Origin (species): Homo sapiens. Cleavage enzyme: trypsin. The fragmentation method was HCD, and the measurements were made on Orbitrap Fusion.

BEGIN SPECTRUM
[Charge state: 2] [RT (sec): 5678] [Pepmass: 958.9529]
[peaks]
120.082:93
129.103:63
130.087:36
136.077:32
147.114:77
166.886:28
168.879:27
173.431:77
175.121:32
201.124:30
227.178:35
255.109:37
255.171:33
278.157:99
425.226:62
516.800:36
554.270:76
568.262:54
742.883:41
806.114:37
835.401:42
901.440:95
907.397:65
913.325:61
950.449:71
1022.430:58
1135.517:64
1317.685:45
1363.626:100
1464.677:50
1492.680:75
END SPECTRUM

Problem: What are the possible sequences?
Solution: DRTQQYDDLIDEFMK
Probability correct: 99%

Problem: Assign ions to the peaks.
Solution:
1363.626 → b11
278.157 → y2
901.440 → y14++
120.082 → immonium F
147.114 → y1
554.270 → y4
1492.680 → b12
950.449 → precursor-NH3++
907.397 → b7
1135.517 → b9
129.103 → y1-H2O
425.226 → y3
1022.430 → b8
568.262 → b9++
1464.677 → a12
255.109 → b2-NH3
130.087 → y1-NH3
227.178 → internal LI
136.077 → immonium Y